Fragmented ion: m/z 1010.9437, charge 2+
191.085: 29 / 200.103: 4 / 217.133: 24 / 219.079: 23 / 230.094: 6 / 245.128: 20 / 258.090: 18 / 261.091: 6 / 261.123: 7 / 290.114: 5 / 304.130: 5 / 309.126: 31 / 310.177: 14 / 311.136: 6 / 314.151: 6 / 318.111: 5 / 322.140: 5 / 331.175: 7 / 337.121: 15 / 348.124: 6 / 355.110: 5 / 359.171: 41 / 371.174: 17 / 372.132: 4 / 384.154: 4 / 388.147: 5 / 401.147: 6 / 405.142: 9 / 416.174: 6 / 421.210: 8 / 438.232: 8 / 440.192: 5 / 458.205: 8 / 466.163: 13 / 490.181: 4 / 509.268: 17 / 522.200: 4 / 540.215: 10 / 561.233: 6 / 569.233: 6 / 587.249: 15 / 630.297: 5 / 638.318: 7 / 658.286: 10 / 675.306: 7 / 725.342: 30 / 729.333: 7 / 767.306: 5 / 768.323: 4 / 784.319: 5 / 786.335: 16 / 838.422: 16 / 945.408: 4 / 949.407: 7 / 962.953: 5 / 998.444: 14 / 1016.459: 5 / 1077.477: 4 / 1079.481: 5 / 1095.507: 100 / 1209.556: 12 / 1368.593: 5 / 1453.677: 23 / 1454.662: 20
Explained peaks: 191.085 = a2 | 200.103 = int(AQ) | 217.133 = int(PF-CO) | 219.079 = b2 | 230.094 = int(PC(+57.02)-CO) | 245.128 = int(PF) | 258.090 = int(PC(+57.02)) | 261.091 = int(ME) | 261.123 = int(YP) | 310.177 = y2 | 318.111 = int(MEG) | 348.124 = b3 | 359.171 = int(PFN) | 371.174 = int(PC(+57.02)L) | 372.132 = int(NPC(+57.02)) | 405.142 = b4 | 416.174 = int(SEAQ) | 421.210 = y3-NH3 | 438.232 = y3 | 458.205 = int(PC(+57.02)LS) | 509.268 = y4 | 587.249 = int(PC(+57.02)LSE) | 638.318 = y5 | 658.286 = int(PC(+57.02)LSEA) | 725.342 = y6 | 729.333 = int(PFNPC(+57.02)L) | 838.422 = y7 | 998.444 = y8 | 1095.507 = y9 | 1209.556 = y10 | 1453.677 = y12
Peptide candidates:
  SMEGYPFNPC(+57.02)LSEAQYK [99%]
Modifications: carbamidomethylation on C10
Precursor mass error: +1.1 ppm
Matched intensity: 68%

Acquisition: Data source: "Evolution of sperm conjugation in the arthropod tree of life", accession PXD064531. Proteins were proteolysed with trypsin. Note that the instrument was Orbitrap Fusion Lumos.